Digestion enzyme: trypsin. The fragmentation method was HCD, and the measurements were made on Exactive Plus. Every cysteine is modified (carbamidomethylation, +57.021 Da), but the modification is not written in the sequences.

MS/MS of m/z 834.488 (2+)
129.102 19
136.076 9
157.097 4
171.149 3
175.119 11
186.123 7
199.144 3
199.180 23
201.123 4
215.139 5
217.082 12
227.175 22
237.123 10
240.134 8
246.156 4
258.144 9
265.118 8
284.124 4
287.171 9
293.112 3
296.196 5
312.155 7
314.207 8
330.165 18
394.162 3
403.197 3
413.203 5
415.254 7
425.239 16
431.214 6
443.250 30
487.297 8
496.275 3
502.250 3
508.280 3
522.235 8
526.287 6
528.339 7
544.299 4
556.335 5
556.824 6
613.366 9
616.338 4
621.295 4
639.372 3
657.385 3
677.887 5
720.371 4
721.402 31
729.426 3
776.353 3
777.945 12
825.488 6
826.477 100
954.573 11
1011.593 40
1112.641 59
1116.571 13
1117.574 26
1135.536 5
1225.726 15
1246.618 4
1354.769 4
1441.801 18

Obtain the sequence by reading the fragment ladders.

The uncharged mass of the precursor at m/z 834.488 (2+) is 1666.961 Da.

y ladder as read from the C-terminus, with water plus a proton (19.018) as the base:
y1 175.119: +156.101 = R
y2 246.156: +71.037 = A
y4 487.297: +241.141 = maybe L/I + Q; order not shown
y5 616.338: +129.041 = E
y6 729.426: +113.088 = L/I
y7 826.477: +97.051 = P
y8 954.573: +128.096 = K
y9 1011.593: +57.020 = G
y10 1112.641: +101.048 = T
y11 1225.726: +113.085 = L/I
y12 1354.769: +129.043 = E
y13 1441.801: +87.032 = S
From the end of the y ladder to the whole peptide (MH+): 226.17 = a mass that would fit L/I + L/I

b series, N-terminal end first, starting from the mass of a proton (1.007):
b2 227.175: +226.168 = a mass that would fit L/I + L/I
b3 314.207: +87.032 = S
b4 443.250: +129.043 = E
b5 556.335: +113.085 = L/I
b6 657.385: +101.050 = T

So far the sequence reads (226.168 Da)SELTGKPLE(241.141 Da)AR, with masses in place of the unread parts. Leu and Ile weigh the same, so both are written L.

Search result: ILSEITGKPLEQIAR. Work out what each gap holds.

226.168 = IL (calculated 226.168)
241.141 = QI (calculated 241.143)
Total: 1666.962 Da calculated, 1666.961 Da from the precursor.

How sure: 99%
Peak labels:
175.119 y1
186.123 internal GK
199.180 a2
201.123 internal LS
215.139 internal IT
217.082 internal SE
227.175 b2
246.156 y2
287.171 internal TGK
296.196 b3-H2O
312.155 internal LSE-H2O
314.207 b3
330.165 internal LSE
415.254 a4
425.239 b4-H2O
431.214 internal SEIT
443.250 b4
487.297 y4
528.339 a5
556.335 b5
556.824 y10++
613.366 y11++
616.338 y5
639.372 b6-H2O
657.385 b6
677.887 y12++
721.402 y13++
729.426 y6
777.945 y14++
825.488 precursor-H2O++
826.477 y7
954.573 y8
1011.593 y9
1112.641 y10
1225.726 y11
1354.769 y12
1441.801 y13